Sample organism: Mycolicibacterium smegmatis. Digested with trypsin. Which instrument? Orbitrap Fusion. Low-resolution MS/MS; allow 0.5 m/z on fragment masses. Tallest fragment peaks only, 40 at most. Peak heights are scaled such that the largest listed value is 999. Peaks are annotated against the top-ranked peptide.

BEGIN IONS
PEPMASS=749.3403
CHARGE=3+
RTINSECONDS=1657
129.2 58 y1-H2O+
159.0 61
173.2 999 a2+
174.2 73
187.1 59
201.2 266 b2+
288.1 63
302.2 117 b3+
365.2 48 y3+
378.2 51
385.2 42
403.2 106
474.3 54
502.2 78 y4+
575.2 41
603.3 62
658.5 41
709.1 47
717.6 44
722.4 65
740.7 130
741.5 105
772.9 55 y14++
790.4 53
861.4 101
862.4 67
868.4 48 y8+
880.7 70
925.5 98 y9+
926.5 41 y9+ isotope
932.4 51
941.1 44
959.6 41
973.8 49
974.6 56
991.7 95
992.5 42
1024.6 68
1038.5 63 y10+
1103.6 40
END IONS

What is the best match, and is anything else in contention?
TVTGEDVTM[Oxidation]EELGGAHTHM[Oxidation]AK
How sure: firm

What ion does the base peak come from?
The identity of the m/z 173.2 peak is a2+: the first 2 residues (TV), charge 1+, minus CO.

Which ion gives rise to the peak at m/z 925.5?
Ion: y9+. m/z: 925.5. Corresponds to the last 9 residues (GGAHTHMAK), charge 1+.

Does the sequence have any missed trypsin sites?
None.

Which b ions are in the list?
b2 and b3.